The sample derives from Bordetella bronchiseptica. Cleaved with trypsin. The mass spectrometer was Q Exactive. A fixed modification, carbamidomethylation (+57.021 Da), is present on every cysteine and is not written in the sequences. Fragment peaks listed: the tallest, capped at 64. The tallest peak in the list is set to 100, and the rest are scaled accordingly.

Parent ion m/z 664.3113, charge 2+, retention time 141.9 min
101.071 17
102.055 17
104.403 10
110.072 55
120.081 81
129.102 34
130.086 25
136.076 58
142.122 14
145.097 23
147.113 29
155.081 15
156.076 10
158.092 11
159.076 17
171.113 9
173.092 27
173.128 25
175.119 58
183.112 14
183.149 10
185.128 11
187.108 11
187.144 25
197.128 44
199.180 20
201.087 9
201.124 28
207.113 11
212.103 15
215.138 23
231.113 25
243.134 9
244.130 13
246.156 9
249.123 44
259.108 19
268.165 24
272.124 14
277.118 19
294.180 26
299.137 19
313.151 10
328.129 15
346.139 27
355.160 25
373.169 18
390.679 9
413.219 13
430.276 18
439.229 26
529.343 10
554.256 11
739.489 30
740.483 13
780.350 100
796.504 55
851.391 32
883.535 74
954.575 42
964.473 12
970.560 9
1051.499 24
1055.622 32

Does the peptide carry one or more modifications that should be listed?
No, none.

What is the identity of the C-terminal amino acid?
R (arginine).

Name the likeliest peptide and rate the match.
EFSLAPEDTYR
Estimated confidence: 99%
Not ruled out: none close

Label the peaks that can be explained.
a(1)+ at 102.055 | immonium F at 120.081 | immonium Y at 136.076 | y(1)-NH3+ at 158.092 | y(1)+ at 175.119 | a(2)+ at 249.123 | b(2)-H2O+ at 259.108 | b(2)+ at 277.118 | b(3)-H2O+ at 346.139 | y(6)++ at 390.679 | y(3)+ at 439.229 | y(4)+ at 554.256 | y(6)+ at 780.350 | y(7)+ at 851.391 | y(8)+ at 964.473 | y(9)+ at 1051.499

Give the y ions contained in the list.
y1, y3, y4, y6, y7, y8 and y9.

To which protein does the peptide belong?
Polyphosphate kinase (ppk1, A0ABR4R8B0), residues 285 to 295.